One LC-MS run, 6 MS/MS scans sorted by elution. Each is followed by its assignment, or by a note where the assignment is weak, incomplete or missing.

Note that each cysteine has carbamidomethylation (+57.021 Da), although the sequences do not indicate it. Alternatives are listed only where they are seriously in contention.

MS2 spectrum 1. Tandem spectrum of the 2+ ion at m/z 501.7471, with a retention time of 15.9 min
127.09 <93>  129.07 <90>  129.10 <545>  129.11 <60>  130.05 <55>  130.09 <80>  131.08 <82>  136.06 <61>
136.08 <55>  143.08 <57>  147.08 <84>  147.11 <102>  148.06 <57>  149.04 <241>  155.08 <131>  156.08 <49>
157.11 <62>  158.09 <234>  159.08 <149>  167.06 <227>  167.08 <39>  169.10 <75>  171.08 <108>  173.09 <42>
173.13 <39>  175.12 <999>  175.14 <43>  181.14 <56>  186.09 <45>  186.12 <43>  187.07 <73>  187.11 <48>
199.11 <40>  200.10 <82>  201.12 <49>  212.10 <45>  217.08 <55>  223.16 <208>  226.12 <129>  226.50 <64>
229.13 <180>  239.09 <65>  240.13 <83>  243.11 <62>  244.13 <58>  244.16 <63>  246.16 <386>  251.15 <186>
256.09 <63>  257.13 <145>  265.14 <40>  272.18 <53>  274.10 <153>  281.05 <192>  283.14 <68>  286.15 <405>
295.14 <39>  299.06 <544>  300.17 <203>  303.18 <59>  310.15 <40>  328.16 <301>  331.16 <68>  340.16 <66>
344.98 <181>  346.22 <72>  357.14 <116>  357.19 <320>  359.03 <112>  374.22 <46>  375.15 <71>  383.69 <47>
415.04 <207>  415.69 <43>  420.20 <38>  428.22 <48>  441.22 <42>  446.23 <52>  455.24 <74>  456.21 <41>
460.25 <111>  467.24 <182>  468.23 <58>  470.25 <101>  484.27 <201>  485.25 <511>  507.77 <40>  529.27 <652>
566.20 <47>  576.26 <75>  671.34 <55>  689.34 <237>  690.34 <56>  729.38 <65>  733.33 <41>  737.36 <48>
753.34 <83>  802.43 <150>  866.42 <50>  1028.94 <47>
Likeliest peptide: TGDTVPADAR
Chance of being right: 80%
Measured neutral mass: 1001.480 Da
Assigned peaks:
* 175.12 = y1
* 246.16 = y2
* 529.27 = y5
* 265.14 = y5^2
* 159.08 = b2
* 274.10 = b3
* 375.15 = b4
* 157.11 = y1-H2O
* 158.09 = y1-NH3
* 229.13 = y2-NH3
* 256.09 = b3-H2O
* 357.14 = b4-H2O
* 456.21 = b5-H2O
* 131.08 = a2
* 129.11 = imm R

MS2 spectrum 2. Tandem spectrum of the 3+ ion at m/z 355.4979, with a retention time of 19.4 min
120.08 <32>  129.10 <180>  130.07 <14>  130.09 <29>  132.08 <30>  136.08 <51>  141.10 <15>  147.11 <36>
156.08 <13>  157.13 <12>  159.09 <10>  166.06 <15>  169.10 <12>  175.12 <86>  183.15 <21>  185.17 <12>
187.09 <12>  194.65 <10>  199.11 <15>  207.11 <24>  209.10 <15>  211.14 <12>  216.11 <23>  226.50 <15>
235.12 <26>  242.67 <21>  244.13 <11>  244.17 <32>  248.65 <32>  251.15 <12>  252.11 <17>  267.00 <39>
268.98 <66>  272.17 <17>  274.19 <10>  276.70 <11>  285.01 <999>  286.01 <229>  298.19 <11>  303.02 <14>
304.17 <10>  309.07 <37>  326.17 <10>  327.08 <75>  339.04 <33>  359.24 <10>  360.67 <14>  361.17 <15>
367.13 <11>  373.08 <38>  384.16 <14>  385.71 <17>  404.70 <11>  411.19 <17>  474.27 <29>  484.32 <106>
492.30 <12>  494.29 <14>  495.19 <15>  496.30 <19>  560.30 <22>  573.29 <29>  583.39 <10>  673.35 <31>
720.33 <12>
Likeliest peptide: GWTCCKPR
Chance of being right: 75%
Measured neutral mass: 1063.472 Da
Assigned peaks:
* 175.12 = y1
* 272.17 = y2
* 560.30 = y4
* 720.33 = y5
* 360.67 = y5^2
* 411.19 = y6^2
* 216.11 = a2
* 159.09 = imm W

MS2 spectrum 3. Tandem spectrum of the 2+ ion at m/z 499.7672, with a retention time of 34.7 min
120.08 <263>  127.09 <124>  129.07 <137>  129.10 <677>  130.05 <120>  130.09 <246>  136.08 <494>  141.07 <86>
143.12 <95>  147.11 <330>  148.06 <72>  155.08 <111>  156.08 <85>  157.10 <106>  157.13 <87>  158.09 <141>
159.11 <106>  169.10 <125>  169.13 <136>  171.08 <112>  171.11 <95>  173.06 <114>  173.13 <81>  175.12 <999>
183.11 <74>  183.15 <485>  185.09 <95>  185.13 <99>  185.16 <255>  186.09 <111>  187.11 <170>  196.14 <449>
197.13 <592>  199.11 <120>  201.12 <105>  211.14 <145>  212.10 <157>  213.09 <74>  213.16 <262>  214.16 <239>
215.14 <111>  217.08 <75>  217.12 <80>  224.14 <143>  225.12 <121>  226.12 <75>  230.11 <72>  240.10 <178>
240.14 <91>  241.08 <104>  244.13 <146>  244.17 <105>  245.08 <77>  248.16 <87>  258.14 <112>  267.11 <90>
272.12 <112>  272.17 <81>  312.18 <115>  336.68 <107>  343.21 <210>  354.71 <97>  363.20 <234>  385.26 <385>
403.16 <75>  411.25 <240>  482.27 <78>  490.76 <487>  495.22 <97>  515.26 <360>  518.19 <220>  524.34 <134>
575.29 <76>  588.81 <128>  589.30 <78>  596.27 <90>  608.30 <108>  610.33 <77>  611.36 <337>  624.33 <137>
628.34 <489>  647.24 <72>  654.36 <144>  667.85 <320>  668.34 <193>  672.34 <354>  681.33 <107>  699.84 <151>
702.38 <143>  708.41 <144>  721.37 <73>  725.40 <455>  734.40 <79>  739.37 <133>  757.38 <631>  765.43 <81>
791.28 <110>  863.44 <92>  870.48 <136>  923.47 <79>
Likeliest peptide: QLEENPLR
Chance of being right: 90%
PTMs: none
Theoretical neutral mass: 997.5193 Da
Explained intensity: 23%
Bond coverage: 5 of 7
Measured neutral mass: 997.520 Da
Assigned peaks:
* 175.12 = y1
* 385.26 = y3
* 628.34 = y5
* 757.38 = y6
* 870.48 = y7
* 158.09 = y1-NH3
* 610.33 = y5-H2O
* 739.37 = y6-H2O
* 224.14 = b2-H2O
* 225.12 = b2-NH3
* 596.27 = b5-H2O
* 214.16 = a2
* 490.76 = precursor-H2O^2

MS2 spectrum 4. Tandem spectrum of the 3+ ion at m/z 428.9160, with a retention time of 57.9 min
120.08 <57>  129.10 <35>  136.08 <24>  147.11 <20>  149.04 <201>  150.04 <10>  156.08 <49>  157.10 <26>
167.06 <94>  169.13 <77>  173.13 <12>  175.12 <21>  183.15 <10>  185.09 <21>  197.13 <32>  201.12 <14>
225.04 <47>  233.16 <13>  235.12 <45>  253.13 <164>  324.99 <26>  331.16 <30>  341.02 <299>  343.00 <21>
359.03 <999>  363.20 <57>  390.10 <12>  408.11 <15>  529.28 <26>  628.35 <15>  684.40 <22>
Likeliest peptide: LFPKDPELIGR
Chance of being right: 40%
Measured neutral mass: 1283.726 Da
Assigned peaks:
* 175.12 = y1
* 684.40 = y6
* 233.16 = a2
* 120.08 = imm F

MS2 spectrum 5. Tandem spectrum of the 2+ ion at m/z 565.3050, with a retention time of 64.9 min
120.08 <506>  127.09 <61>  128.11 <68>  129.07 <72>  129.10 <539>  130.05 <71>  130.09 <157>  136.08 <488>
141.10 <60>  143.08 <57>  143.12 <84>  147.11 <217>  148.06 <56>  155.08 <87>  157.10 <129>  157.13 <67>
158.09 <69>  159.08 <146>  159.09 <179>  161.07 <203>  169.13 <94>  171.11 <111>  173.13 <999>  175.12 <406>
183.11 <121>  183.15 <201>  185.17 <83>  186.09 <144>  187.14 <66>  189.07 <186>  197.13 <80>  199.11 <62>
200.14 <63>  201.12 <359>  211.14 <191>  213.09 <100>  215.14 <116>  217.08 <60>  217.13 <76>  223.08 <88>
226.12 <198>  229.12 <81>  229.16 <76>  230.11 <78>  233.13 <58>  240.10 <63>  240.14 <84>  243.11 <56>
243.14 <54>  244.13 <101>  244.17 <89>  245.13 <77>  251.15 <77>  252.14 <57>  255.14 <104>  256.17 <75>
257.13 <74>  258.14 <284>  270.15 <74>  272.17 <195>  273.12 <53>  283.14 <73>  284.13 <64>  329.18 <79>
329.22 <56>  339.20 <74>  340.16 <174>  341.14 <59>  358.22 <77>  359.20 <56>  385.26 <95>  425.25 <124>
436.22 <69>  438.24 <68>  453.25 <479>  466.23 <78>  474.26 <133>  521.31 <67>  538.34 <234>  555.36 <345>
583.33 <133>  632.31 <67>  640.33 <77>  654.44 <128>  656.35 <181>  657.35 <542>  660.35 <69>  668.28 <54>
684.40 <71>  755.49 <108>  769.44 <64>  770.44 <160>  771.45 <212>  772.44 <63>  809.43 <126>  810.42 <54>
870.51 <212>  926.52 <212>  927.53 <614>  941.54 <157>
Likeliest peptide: GMADTVGLLPR
Chance of being right: 98%
PTMs: none
Theoretical neutral mass: 1128.5961 Da
Explained intensity: 17%
Bond coverage: 8 of 10
Measured neutral mass: 1128.595 Da
Assigned peaks:
* 175.12 = y1
* 272.17 = y2
* 385.26 = y3
* 555.36 = y5
* 654.44 = y6
* 755.49 = y7
* 870.51 = y8
* 941.54 = y9
* 189.07 = b2
* 158.09 = y1-NH3
* 255.14 = y2-NH3
* 538.34 = y5-NH3
* 161.07 = a2

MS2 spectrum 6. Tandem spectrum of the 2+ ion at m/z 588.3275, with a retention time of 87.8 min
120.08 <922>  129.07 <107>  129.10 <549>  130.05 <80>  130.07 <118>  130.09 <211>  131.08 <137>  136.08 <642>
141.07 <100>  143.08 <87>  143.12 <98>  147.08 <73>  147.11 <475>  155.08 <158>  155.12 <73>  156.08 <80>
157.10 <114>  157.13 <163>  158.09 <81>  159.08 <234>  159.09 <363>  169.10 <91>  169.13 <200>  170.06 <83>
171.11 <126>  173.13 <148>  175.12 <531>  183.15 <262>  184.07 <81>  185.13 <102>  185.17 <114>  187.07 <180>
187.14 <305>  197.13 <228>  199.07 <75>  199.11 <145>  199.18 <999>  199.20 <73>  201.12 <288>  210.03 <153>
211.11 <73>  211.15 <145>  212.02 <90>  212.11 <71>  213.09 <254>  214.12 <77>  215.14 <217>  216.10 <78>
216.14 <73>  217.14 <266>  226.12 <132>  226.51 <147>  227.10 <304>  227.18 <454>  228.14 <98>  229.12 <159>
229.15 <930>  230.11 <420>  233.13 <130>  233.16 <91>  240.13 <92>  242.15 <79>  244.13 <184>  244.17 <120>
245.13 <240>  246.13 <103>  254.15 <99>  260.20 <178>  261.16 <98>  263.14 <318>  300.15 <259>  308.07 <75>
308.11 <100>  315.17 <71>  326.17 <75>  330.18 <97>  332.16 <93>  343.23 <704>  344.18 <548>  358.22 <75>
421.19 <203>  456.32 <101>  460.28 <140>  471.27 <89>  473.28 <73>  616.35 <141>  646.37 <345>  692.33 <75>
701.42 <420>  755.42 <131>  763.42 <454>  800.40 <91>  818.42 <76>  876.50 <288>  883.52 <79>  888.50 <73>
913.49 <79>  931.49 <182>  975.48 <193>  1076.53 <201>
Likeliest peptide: ADILFCIPVK
Chance of being right: 95%
PTMs: only the fixed ones
Theoretical neutral mass: 1174.6420 Da
Explained intensity: 28%
Bond coverage: 7 of 9
Measured neutral mass: 1174.640 Da
Assigned peaks:
* 147.11 = y1
* 343.23 = y3
* 456.32 = y4
* 616.35 = y5
* 763.42 = y6
* 876.50 = y7
* 187.07 = b2
* 300.15 = b3
* 129.10 = y1-H2O
* 130.09 = y1-NH3
* 229.15 = y2-NH3
* 159.08 = a2
* 421.19 = LFC internal
* 120.08 = imm F

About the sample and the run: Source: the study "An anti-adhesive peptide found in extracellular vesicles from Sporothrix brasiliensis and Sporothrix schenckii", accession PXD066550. The sample comes from Sporothrix sp. Extracellular vesicles were isolated from two sporotrichosis agents, Sporothrix brasiliensis and Sporothrix schenckii, grown on solid medium, and their protein cargo was characterised by label-free proteomics to find shared and species-specific components. Three biological replicates per species were run, mostly in technical duplicate. enzyme=trypsin. MS instrument: Orbitrap Exploris 480 | fragmentation: HCD.